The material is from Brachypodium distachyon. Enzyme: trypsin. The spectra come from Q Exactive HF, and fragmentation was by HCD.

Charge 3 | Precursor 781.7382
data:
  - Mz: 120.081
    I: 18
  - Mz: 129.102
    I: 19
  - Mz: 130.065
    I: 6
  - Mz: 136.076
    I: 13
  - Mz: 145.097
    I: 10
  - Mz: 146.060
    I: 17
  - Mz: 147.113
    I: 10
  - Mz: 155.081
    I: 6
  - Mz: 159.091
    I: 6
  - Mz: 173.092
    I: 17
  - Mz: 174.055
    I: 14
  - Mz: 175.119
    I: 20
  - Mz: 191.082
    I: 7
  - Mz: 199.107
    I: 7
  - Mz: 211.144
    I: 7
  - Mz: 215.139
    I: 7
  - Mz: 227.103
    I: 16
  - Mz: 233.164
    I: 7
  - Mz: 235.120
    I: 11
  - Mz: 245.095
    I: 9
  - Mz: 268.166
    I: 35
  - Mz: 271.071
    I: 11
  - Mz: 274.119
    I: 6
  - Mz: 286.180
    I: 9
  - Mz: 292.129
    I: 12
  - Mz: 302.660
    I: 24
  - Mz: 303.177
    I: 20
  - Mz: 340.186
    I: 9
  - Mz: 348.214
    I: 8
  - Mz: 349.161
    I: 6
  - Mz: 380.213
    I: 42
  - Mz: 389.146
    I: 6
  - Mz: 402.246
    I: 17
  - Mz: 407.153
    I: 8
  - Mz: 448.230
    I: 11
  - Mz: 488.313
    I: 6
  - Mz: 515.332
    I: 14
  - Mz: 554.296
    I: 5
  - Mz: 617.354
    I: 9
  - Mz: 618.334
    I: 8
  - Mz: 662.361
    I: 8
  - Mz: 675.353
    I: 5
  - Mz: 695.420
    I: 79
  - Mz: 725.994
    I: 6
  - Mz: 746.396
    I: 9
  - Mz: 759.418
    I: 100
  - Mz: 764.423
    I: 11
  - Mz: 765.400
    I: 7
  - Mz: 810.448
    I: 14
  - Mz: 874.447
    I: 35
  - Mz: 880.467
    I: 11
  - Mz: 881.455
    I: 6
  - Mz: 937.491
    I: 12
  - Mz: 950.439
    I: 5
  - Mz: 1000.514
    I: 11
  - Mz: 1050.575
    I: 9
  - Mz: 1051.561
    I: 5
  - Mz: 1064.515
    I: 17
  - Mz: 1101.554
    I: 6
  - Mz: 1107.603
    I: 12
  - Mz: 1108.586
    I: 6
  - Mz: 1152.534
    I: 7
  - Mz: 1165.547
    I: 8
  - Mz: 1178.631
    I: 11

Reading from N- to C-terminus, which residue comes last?
Residue: arginine (R).

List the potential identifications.
ATIFPHNVGLGATW[Trp->Kynurenin]DPM[Oxidation]LVQR
Reliability: 90%
Lower-ranked matches: none found

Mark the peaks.
ion	m/z
imm(F)	120.081
a2	145.097
b2-H2O	155.081
imm(W)	159.091
b2	173.092
y1	175.119
internal TI	215.139
internal PH	235.120
internal PM[Oxidation]	245.095
b3-H2O	268.166
internal TW[Trp->Kynurenin]-H2O	274.119
b3	286.180
internal TW[Trp->Kynurenin]	292.129
y2	303.177
y6-CH4SO++	348.214
internal PHN	349.161
y6++	380.213
y3	402.246
internal PHNV	448.230
y4	515.332
b11++	554.296
internal PHNVGL	618.334
y5	662.361
y6-CH4SO	695.420
y6	759.418
y7-CH4SO	810.448
y7	874.447
b8	880.467
b9	937.491
b10	1050.575
y8	1064.515
b11	1107.603
b12	1178.631

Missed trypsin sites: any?
No, none.

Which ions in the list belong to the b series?
b2, b3, b8, b9, b10, b11 and b12.